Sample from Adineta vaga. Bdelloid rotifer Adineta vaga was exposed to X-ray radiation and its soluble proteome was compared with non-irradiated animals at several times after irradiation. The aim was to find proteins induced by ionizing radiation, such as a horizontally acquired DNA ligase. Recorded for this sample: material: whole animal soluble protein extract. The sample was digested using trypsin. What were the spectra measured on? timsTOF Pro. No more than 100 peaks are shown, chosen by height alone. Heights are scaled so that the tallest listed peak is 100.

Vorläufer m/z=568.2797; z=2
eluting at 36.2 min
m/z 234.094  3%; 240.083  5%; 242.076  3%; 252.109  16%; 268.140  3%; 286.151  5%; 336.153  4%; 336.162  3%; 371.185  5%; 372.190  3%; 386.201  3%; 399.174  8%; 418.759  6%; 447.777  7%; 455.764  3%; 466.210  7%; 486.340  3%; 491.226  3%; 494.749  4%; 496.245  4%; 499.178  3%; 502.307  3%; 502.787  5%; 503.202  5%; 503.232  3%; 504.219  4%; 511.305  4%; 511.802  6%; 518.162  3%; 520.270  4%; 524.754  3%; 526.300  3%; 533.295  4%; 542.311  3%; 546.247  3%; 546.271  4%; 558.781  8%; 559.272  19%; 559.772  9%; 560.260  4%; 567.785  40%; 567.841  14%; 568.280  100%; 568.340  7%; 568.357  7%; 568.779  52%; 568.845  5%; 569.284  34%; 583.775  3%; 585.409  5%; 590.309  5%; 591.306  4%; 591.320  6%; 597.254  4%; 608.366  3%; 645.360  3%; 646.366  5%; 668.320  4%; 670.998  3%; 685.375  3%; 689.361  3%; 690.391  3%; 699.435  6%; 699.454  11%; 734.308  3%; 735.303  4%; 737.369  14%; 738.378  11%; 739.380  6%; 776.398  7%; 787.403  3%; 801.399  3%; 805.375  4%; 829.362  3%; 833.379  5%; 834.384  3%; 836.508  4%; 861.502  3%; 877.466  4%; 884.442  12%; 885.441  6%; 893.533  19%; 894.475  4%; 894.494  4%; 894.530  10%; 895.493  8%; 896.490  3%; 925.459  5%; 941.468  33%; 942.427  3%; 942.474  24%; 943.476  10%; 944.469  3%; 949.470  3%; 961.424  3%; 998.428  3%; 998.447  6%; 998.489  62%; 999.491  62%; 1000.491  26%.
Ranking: {"HGGFFGMVQR": 0.99}
Mods: none; Elemental formula: C51H74N16O12S; Monoisotopic mass: 1134.5393 Da; Bond coverage: 9 of 9; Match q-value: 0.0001; Measured neutral mass: 1134.545 Da
Ion assignments:
y4: 533.30
y5: 590.31
y6: 737.37
y7: 884.44
y8: 941.47
y9: 998.49
b3: 252.11
b4: 399.17
b5: 546.25
b7: 734.31
b8: 833.38
b9: 961.42
y2-NH3: 286.15
a4: 371.19
p-H2O 2+: 559.27
p 2+: 568.28
p-H2O 2+ isotope: 559.77
p 2+ isotope: 568.78
p 2+ 2nd isotope: 569.28
y6 isotope: 738.38
y6 2nd isotope: 739.38
b8 isotope: 834.38
y7 isotope: 885.44
y8 isotope: 942.47
y8 2nd isotope: 943.48
y9 isotope: 999.49
y9 2nd isotope: 1000.49